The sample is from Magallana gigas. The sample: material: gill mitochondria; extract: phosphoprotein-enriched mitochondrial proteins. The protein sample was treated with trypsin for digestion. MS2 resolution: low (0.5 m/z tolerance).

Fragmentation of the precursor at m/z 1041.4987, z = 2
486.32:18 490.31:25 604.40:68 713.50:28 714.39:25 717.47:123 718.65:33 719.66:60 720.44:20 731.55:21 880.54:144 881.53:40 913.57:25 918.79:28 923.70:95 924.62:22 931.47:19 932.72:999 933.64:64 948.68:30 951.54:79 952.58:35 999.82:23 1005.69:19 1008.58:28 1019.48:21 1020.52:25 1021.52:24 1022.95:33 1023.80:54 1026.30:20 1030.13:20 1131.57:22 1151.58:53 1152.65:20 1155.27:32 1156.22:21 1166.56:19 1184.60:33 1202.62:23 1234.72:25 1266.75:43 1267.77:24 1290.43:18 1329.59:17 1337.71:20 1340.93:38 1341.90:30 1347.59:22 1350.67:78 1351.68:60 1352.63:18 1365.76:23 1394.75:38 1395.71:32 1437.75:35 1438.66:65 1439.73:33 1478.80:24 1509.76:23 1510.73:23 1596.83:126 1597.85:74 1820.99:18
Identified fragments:
  490.31 y4
  604.40 y5 +N
  717.47 y6 +L
  880.54 y7 +Y
  951.54 y8 +A
  1151.58 y10 +LS
  1266.75 y11 +D
  1394.75 y12 +Q
  1509.76 y13 +D
  1596.83 y14 +S
  932.72 y17^2 +PAV
  486.32 b5
  931.47 b9
  1131.57 b11 +LS
  1202.62 b12 +A
  1365.76 b13 +Y
  1478.80 b14 +L
  1820.99 b17 +NEV
  1020.52 y9-18
  923.70 y17-18^2
  913.57 b9-18
  1184.60 b12-18
  1347.59 b13-18
  718.65 y6 iso1
  881.53 y7 iso1
  952.58 y8 iso1
  1152.65 y10 iso1
  1267.77 y11 iso1
  1395.71 y12 iso1
  1510.73 y13 iso1
  1597.85 y14 iso1
Possible identities:
* SMPAVSDQDLSAYLNEVSR, confident
Modifications: none | Calculated monoisotopic mass: 2080.9735 Da | Precursor error: +4.5 ppm | Order taken from the database: S1-M2, P3-V5, L10-S11, E16-V17, S18-R19